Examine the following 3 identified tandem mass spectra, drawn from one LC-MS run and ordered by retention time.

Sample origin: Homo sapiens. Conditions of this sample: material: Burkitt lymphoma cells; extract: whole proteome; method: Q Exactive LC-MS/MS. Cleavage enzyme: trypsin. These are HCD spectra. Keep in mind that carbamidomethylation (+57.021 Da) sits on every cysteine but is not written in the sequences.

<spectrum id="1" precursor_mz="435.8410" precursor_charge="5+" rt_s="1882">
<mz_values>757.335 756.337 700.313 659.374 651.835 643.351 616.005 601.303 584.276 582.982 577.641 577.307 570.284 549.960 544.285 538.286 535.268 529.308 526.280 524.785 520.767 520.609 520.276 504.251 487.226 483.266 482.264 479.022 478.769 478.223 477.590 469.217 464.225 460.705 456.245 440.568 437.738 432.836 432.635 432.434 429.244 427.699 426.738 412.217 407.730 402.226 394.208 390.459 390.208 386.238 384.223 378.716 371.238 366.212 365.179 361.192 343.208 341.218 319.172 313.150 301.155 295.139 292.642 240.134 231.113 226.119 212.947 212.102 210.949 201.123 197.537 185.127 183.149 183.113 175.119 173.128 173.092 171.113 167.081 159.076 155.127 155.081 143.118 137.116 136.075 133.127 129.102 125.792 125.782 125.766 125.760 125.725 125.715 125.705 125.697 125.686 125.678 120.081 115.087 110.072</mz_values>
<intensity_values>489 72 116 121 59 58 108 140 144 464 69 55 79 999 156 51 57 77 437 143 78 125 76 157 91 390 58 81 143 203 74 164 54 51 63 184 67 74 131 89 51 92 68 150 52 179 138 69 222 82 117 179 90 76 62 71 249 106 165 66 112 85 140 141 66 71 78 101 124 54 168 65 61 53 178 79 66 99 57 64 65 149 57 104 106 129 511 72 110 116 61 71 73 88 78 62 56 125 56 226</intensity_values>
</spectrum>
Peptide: (+43.01)-KGTVVAEKDRPHEGTRPVR
Confidence in the match: confident
Formula: C91H155N33O29 | Explained intensity: 35%
What each peak is:
| m/z | ion |
|---|---|
| 549.960 | y14^3+ |
| 582.982 | y15^3+ |
| 526.280 | y13^3+ |
| 483.266 | y12^3+ |
| 343.208 | y6^2+ |
| 110.072 | imm(H) |
| 440.568 | y11^3+ |
| 402.226 | y10^3+ |
| 175.119 | y1 |
| 412.217 | b4-NH3 |
| 524.785 | y9^2+ |
| 432.635 | parent-NH3^5+ isotope |
| 616.005 | y16^3+ |
| 212.102 | b2-NH3 |
| 371.238 | y3 |
| 432.434 | parent-NH3^5+ |
| 432.836 | parent-NH3^5+ 2nd isotope |
| 313.150 | b3-NH3 |
| 651.835 | y11-NH3^2+ |
| 407.730 | y7^2+ |
| 429.244 | b4 |

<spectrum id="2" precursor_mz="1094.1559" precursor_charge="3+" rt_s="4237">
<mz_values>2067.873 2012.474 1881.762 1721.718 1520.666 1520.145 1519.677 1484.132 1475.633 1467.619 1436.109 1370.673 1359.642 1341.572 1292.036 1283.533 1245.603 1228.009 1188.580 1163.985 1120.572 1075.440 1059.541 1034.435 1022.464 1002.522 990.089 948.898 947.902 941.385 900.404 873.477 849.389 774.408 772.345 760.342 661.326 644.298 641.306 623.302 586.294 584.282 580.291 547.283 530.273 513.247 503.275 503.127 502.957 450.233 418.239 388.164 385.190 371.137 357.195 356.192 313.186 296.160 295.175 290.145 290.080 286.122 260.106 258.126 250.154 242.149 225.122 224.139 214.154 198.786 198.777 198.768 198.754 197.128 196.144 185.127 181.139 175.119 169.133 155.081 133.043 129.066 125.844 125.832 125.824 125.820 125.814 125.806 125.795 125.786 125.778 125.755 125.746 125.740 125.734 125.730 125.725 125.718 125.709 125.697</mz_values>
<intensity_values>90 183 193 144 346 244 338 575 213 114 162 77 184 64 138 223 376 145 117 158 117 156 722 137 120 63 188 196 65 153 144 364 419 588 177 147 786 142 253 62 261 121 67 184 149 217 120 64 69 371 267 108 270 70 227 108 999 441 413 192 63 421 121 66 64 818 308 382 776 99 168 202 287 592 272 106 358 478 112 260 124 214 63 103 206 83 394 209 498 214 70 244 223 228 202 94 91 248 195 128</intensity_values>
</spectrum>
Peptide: QLAPGMVQQMQSVCSDCNGEGEVINEKDR selected as M+1
Confidence in the match: fairly confident
Formula: C130H215N41O50S4 | Explained intensity: 59%
What each peak is:
| m/z | ion |
|---|---|
| 313.186 | b3 |
| 242.149 | b2 |
| 661.326 | y5 |
| 214.154 | a2 |
| 1059.541 | y9 |
| 774.408 | y6 |
| 1484.132 | y26^2+ |
| 175.119 | y1 |
| 296.160 | b3-NH3 |
| 286.122 | internal-PGM |
| 295.175 | b3-H2O |
| 224.139 | b2-H2O |
| 1245.603 | y11 |
| 450.233 | b5-NH3 |
| 873.477 | y7 |
| 1519.677 | y13 |
| 225.122 | b2-NH3 |
| 385.190 | internal-PGMV |
| 418.239 | y3 |
| 155.081 | internal-PG |
| 641.306 | internal-PGMVQQ |
| 1283.533 | y22-NH3^2+ |
| 513.247 | internal-PGMVQ |
| 1475.633 | y26-NH3^2+ |
| 1881.762 | y16 |
| 290.145 | y2 |
| 547.283 | y4 |
| 1359.642 | y12 |
| 1163.985 | y20^2+ |
| 941.385 | y16^2+ |
| 530.273 | y9^2+ |
| 760.342 | y13^2+ |
| 1228.009 | y21^2+ |
| 644.298 | y5-NH3 |
| 1292.036 | y22^2+ |
| 1034.435 | y18^2+ |
| 133.043 | imm(C(cam)) |
| 260.106 | internal-QM |
| 1188.580 | y10 |
| 388.164 | internal-QQM |
| 356.192 | internal-VQQ |
| 185.127 | internal-LA |
| 2067.873 | y18 |
| 580.291 | b6-H2O |
| 1341.572 | y23^2+ |
| 1002.522 | y8 |
| 623.302 | y11^2+ |

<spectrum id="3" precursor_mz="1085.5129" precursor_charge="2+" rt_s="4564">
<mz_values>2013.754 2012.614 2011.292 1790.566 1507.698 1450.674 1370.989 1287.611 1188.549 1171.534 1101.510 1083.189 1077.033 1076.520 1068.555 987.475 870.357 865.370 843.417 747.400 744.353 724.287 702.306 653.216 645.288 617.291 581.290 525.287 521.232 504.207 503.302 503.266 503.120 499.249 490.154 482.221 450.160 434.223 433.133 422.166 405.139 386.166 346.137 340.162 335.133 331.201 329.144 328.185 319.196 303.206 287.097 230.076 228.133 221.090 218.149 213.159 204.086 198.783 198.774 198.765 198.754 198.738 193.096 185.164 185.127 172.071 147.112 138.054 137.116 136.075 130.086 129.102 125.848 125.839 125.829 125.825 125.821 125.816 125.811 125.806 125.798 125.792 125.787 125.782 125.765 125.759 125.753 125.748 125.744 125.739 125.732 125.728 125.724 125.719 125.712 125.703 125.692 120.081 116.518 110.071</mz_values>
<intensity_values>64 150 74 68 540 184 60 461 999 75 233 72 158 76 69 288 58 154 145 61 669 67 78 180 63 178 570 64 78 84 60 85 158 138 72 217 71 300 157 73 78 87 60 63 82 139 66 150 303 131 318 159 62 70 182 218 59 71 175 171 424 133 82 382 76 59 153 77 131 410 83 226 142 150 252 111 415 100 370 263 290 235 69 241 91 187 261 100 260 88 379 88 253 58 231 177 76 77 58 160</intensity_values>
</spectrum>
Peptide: IVDNGYGYVSNGSVYFDTAK selected as M+1
Confidence in the match: fairly confident
Formula: C98H141N23O33 | Explained intensity: 48%
What each peak is:
| m/z | ion |
|---|---|
| 1188.549 | y11 |
| 744.353 | y6 |
| 581.290 | y5 |
| 1507.698 | y14 |
| 1287.611 | y12 |
| 136.075 | imm(Y) |
| 185.164 | a2 |
| 287.097 | internal-DNG |
| 319.196 | y3 |
| 434.223 | y4 |
| 987.475 | y9 |
| 1101.510 | y10 |
| 129.102 | y1-H2O |
| 213.159 | b2 |
| 482.221 | b5-NH3 |
| 1450.674 | y13 |
| 218.149 | y2 |
| 230.076 | internal-DN |
| 865.370 | b8-NH3 |
| 147.112 | y1 |
| 328.185 | b3 |
| 843.417 | y7 |
| 499.249 | b5 |
| 386.166 | internal-VDNG |
| 130.086 | y1-NH3 |
| 335.133 | internal-NGY |
| 193.096 | internal-GY-CO |
| 702.306 | b7-NH3 |
| 120.081 | imm(F) |
| 450.160 | internal-DNGY |
| 221.090 | internal-GY |
| 329.144 | internal-VDN |
| 645.288 | b6-NH3 |
| 346.137 | internal-SNGS |
| 172.071 | internal-NG |